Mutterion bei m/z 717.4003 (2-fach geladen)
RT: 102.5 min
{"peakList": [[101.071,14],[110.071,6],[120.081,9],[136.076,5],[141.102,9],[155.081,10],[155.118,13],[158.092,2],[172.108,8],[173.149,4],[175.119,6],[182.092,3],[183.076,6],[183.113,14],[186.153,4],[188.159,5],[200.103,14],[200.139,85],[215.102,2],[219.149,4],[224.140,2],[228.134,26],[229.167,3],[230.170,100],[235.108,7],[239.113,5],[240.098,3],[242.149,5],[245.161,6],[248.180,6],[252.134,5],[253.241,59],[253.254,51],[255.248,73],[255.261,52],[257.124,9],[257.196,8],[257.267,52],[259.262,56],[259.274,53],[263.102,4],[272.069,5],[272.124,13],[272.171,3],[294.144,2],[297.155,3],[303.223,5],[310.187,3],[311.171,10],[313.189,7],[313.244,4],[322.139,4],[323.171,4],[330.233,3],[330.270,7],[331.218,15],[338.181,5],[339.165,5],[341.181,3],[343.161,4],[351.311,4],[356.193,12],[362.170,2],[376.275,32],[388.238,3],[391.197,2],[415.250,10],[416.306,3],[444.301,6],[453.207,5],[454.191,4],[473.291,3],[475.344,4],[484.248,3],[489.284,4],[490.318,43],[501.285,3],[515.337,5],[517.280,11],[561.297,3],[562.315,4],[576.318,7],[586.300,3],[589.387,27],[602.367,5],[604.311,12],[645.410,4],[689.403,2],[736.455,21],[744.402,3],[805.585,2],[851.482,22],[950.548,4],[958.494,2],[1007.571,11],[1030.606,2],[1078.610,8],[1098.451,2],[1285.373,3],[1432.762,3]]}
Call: NIQAGVDFVNK[+229.1629] - high, 99%
Formula: C61[13C]4H105N16[15N]O19; Monoisotopic mass: 1432.7877 Da; Precursor mass error: -1.2 ppm; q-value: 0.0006; Protein match: Malate dehydrogenase (MGAL_10B042068, A0A8B6C2Y2); Position in protein: 330-340; Residues whose order the peaks leave open: N1-I2
Interpreted peaks:
m/z 101.071: imm. Q
m/z 120.081: imm. F
m/z 200.139: a2
m/z 228.134: b2
m/z 230.170: whole tag
m/z 257.124: int(QAG)
m/z 272.124: int(GVD)
m/z 313.189: int(IQA)
m/z 338.181: b3-H2O
m/z 339.165: b3-NH3
m/z 343.161: int(AGVD)
m/z 356.193: b3
m/z 362.170: int(VDF)
m/z 376.275: y1
m/z 473.291: y2-NH3
m/z 484.248: b5
m/z 490.318: y2
m/z 589.387: y3
m/z 736.455: y4
m/z 851.482: y5
m/z 950.548: y6
m/z 1007.571: y7
m/z 1078.610: y8

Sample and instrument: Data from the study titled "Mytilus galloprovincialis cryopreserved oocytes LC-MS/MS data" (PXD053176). The sample is from Mytilus galloprovincialis. Conditions of this sample: material: oocytes; multiplexed conditions: seawater control, DMSO 1.5 M, ethylene glycol 1.5 M, each cryoprotectant with flash freezing or monitored slow freezing; fraction: 3. The peptides result from digestion with trypsin. Recorded on LTQ Orbitrap Elite.